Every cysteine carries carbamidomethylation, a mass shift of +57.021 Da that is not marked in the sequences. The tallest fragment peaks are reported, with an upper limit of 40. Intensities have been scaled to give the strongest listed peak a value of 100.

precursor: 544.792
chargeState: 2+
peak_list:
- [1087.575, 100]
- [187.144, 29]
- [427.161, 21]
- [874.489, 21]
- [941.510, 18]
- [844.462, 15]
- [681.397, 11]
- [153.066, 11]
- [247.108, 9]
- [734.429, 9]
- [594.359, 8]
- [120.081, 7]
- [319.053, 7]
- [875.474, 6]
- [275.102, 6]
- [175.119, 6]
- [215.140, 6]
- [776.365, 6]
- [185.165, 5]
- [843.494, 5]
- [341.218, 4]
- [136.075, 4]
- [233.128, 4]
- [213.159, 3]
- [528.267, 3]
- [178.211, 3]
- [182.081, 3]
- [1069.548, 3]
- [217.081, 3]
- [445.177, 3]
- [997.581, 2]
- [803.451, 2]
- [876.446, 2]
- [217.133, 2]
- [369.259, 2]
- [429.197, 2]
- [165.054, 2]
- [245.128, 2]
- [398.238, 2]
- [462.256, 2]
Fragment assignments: {"y3 +PPK": 341.218, "y4 +G": 398.238, "y6 +PV": 594.359, "y7 +S": 681.397, "y8 +Y": 844.462, "y9 +P": 941.510, "b2 +FP": 245.128, "y9-18^2": 462.256, "a2": 217.133, "F immonium": 120.081, "Y immonium": 136.075}
Top candidate: FPYSPVGPPK - 0.99
Backbone bonds with an ion: 6 of 9 | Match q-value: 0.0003 | Protein match: Cellular tumor antigen p53 (LOC113502856, A0A7E5WJ88) | Protein's organism: Trichoplusia ni | Measured neutral mass: 1087.569 Da | Order taken from the database: P5-V6, P8-K10

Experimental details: The study's record names Spodoptera frugiperda and Trichoplusia ni. Recorded for this sample: strain: High Five; material: cells; extract: tryptic peptides, high pH reversed-phase prefractionated; method: MaxQuant Andromeda peak list, HCD FTMS. The protein sample was treated with trypsin for digestion. Fragments with a clear isotope pattern were recalculated as singly charged ions.